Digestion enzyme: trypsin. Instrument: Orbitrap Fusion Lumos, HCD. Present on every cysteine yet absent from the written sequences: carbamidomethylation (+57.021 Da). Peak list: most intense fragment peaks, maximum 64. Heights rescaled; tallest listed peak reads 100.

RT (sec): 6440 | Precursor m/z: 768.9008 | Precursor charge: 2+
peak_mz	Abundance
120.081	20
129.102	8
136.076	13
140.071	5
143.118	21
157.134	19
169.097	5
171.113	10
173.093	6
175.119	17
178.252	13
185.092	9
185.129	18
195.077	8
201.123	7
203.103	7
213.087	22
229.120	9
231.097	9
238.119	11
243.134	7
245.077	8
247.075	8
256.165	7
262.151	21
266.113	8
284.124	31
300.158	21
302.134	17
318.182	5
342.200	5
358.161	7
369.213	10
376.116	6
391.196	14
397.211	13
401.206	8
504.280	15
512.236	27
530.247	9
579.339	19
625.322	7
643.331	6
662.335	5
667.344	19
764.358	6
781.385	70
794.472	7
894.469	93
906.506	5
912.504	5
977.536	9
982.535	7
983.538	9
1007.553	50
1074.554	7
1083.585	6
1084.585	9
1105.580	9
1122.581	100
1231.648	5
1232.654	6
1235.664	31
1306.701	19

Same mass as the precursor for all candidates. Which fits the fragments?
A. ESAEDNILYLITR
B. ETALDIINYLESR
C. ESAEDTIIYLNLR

Selected: B, ETALDIINYLESR. Series b and y, matched ions: 1 for A, 15 for B and 1 for C.

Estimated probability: 99%
Interpreted peaks: 175.119 = y1, 262.151 = y2, 391.196 = y3, 504.280 = y4, 667.344 = y5, 781.385 = y6, 894.469 = y7, 1007.553 = y8, 1122.581 = y9, 1235.664 = y10, 1306.701 = y11, 231.097 = b2, 302.134 = b3, 530.247 = b5, 643.331 = b6, 764.358 = y6-NH3, 213.087 = b2-H2O, 284.124 = b3-H2O, 397.211 = b4-H2O, 512.236 = b5-H2O, 625.322 = b6-H2O, 203.103 = a2, 157.134 = internal AL-CO, 173.093 = internal TA, 185.129 = internal AL, 201.123 = internal LD-CO, 229.120 = internal LD, 243.134 = internal LE, 300.158 = internal ALD, 342.200 = internal LDI, 401.206 = internal TALD, 136.076 = Imm-Y